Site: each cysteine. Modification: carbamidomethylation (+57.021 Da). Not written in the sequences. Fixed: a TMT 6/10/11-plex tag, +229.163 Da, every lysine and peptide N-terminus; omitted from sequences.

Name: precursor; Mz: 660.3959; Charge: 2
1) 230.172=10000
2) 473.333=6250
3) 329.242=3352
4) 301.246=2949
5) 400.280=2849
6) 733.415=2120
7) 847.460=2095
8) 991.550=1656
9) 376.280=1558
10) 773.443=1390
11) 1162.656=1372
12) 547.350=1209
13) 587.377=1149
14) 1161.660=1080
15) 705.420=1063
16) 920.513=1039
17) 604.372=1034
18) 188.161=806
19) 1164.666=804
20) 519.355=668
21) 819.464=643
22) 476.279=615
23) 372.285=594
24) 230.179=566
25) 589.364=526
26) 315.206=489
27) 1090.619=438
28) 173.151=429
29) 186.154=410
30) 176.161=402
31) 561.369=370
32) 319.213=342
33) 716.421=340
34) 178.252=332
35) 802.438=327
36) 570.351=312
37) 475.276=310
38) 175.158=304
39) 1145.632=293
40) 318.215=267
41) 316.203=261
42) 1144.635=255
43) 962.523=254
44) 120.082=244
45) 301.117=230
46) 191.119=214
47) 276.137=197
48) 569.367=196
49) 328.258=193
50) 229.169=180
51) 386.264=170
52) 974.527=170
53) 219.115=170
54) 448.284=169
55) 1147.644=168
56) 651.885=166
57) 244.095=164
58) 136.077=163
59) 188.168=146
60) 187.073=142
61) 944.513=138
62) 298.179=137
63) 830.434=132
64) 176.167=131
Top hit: VAFGENPK (99%)
PTMs: only the fixed ones
Theoretical neutral mass: 1318.7651 Da
Precursor mass error: +9.2 ppm
Share of listed intensity explained: 78%
Order not fixed by the main ion series: none
Peak annotations:
F immonium	120.082
int GE	187.073
int AF-CO	191.119
int AF	219.115
tag ion	230.172
int EN	244.095
int AFG	276.137
int GEN	301.117
a(1)	301.246
b(1)	329.242
a(2)	372.285
y(1)	376.280
b(2)	400.280
y(2)	473.333
a(3)	519.355
b(3)	547.350
y(3)-H2O	569.367
y(3)-NH3	570.351
y(3)	587.377
b(4)	604.372
precursor-NH3++	651.885
a(5)	705.420
y(4)	716.421
b(5)	733.415
y(5)	773.443
a(6)	819.464
b(6)-NH3	830.434
b(6)	847.460
y(6)	920.513
b(7)	944.513
y(7)-NH3	974.527
y(7)	991.550

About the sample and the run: The origin of the sample is Desulfitobacterium hafniense DCB-2. Conditions of this sample: strain: DCB-2; material: cells; extract: OFF-Gel peptide fraction; fraction: 07. Proteins were proteolysed with trypsin. These are HCD spectra acquired on Orbitrap Fusion Lumos.